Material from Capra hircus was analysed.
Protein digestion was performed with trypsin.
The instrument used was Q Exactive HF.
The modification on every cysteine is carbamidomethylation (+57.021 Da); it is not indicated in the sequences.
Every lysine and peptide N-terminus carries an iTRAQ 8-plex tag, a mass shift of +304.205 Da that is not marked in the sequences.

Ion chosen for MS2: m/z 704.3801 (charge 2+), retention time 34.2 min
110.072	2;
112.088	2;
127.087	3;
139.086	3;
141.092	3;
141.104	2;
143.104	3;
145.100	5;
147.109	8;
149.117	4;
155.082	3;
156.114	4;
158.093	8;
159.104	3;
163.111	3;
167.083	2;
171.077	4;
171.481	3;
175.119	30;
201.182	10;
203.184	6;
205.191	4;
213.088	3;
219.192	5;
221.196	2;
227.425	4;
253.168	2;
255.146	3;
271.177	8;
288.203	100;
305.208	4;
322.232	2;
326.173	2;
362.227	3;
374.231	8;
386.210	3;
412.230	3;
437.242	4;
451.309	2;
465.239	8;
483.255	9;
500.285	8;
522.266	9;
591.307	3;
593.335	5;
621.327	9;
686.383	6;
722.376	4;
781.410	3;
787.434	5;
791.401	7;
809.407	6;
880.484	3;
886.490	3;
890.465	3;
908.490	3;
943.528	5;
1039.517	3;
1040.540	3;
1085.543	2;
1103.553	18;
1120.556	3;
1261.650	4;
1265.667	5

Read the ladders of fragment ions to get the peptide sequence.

Precursor m/z 704.3801, charge 2+, neutral mass 1406.746 Da.

Reading the y ions from the C-terminus, with water plus a proton (19.018) as the start:
y1 175.119: +156.101 = R
y2 288.203: +113.084 = L/I
y4 500.285: +212.082 = a gap that may be D + P (this step gives no order)
y(n) 686.383: +186.098 = a gap that may be W, or S + V (this step gives no order)
y(n) 787.434: +101.051 = T
y(n) 886.490: +99.056 = V
y(n) 943.528: +57.038 = G
MH+ - last y ion: 464.22 = C(+57.02) with the terminal +304.21

b-ion series, N-terminus onward, starting at 1.007 (a proton):
b1 465.239: +464.232 = C(+57.02) with the terminal +304.21
b2 522.266: +57.027 = G
b3 621.327: +99.061 = V
b4 722.376: +101.049 = T
b5 809.407: +87.031 = S
b6 908.490: +99.083 = V
b8 1120.556: +212.066 = a gap that may be D + P (this step gives no order)
From the last b ion to the whole peptide (MH+, less water): 269.19 = a gap that may be L/I + R (this step gives no order)

What the steps support is CGVTSV<212.066>LR; they leave the rest open. Each L may be isoleucine.

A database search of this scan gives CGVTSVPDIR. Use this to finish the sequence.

PD weighs 212.080, for the gap of 212.066.
Total: 1406.749 Da calculated, 1406.746 Da from the precursor.

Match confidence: secure, 99%
Annotation: 175.119 [y1+]; 288.203 [y2+]; 500.285 [y4+]; 686.383 [y6+]; 787.434 [y7+]; 886.490 [y8+]; 943.528 [y9+]; 465.239 [b1+]; 522.266 [b2+]; 621.327 [b3+]; 722.376 [b4+]; 809.407 [b5+]; 908.490 [b6+]; 1120.556 [b8+]; 158.093 [y1-NH3+]; 271.177 [y2-NH3+]; 386.210 [y3-NH3+]; 483.255 [y4-NH3+]; 791.401 [b5-H2O+]; 890.465 [b6-H2O+]; 437.242 [a1+]; 593.335 [a3+]; 880.484 [a6+]; 213.088 [int(PD)]; 326.173 [int(PDI)]; 112.088 [imm(R-NH3)]